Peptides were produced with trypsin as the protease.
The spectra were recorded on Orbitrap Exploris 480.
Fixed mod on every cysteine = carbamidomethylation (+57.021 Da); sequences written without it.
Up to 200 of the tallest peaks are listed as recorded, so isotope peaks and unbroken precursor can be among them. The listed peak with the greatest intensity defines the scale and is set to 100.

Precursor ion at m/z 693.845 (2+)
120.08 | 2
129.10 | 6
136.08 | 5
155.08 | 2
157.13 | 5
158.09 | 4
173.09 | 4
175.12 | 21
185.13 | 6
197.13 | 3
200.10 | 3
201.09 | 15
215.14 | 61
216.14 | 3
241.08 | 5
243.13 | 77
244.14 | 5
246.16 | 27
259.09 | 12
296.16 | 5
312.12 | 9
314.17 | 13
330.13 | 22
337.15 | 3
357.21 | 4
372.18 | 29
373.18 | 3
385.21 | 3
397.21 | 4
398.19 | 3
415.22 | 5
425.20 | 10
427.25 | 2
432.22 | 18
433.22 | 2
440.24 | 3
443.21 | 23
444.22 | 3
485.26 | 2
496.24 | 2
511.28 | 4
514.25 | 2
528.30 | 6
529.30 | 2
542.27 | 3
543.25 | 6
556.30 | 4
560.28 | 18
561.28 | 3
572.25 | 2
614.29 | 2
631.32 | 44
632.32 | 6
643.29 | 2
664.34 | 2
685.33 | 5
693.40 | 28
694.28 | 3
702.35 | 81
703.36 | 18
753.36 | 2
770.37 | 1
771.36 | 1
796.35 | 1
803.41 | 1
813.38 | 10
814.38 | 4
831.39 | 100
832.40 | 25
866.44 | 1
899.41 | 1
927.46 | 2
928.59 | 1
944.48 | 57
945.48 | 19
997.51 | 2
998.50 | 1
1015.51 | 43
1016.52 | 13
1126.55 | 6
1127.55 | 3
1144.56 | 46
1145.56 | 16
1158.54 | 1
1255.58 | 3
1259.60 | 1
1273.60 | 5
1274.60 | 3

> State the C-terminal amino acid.
That is arginine (R).

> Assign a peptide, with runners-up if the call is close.
- LEEALEAAQGEAR (confidence 0.99)

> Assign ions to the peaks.
157.13 (internal-AL-28), 158.09 (y1-17), 173.09 (internal-EA-28), 175.12 (y1), 185.13 (internal-AL), 200.10 (internal-AQ), 201.09 (internal-EA), 215.14 (a2), 216.14 (a2 isotope), 241.08 (internal-EE-18), 243.13 (b2), 244.14 (b2 isotope), 246.16 (y2), 259.09 (internal-EE), 296.16 (internal-EAL-18), 312.12 (internal-EEA-18), 314.17 (internal-EAL), 330.13 (internal-EEA), 372.18 (b3), 373.18 (b3 isotope), 385.21 (internal-ALEA), 415.22 (a4), 425.20 (b4-18), 432.22 (y4), 433.22 (y4 isotope), 443.21 (b4), 444.22 (b4 isotope), 528.30 (a5), 542.27 (y5-18), 543.25 (y5-17), 556.30 (b5), 560.28 (y5), 561.28 (y5 isotope), 614.29 (y6-17), 631.32 (y6), 632.32 (y6 isotope), 685.33 (parent-17^2), 702.35 (y7), 703.36 (y7 isotope), 813.38 (y8-18), 831.39 (y8), 832.40 (y8 isotope), 927.46 (y9-17), 944.48 (y9), 945.48 (y9 isotope), 997.51 (y10-18), 998.50 (y10-17), 1015.51 (y10), 1016.52 (y10 isotope), 1126.55 (y11-18), 1127.55 (y11-18 isotope), 1144.56 (y11), 1145.56 (y11 isotope), 1255.58 (y12-18), 1273.60 (y12), 1274.60 (y12 isotope)

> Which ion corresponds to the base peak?
That peak, m/z 831.39, is y8: the last 8 residues (EAAQGEAR), charge 1+.

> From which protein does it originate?
TANK-binding kinase 1-binding protein 1 (TBKBP1, A7MCY6, Homo sapiens), residues 229 to 241 (shared; other genes: 1).

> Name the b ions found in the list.
b2, b3, b4 and b5.

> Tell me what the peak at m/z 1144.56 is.
The peak at m/z 1144.56 is the ion y11, which here means the last 11 residues (EALEAAQGEAR), charge 1+.